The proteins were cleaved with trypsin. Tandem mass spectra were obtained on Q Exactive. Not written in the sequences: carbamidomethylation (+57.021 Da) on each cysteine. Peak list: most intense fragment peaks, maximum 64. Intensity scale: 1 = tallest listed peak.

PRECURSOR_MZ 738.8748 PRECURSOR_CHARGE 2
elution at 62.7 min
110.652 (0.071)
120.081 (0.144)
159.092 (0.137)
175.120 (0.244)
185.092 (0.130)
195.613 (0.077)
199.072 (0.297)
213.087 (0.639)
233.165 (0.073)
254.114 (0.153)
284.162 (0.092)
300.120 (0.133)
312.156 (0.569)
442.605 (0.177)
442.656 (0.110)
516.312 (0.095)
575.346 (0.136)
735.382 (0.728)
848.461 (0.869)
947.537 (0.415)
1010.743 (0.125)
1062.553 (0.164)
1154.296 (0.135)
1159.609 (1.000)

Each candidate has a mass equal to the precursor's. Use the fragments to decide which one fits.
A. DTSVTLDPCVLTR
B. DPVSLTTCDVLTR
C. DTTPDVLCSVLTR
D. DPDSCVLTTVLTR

C (DTTPDVLCSVLTR). Matched b and y ions by option: 1 for A, 3 for B, 7 for C and 2 for D.

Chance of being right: 99%
Peak identities:
175.120	y1
185.092	int(PD-CO)
199.072	b2-H2O
213.087	int(PD)
300.120	b3-H2O
312.156	int(PDV)
575.346	y5
735.382	y6
848.461	y7
947.537	y8
1062.553	y9
1159.609	y10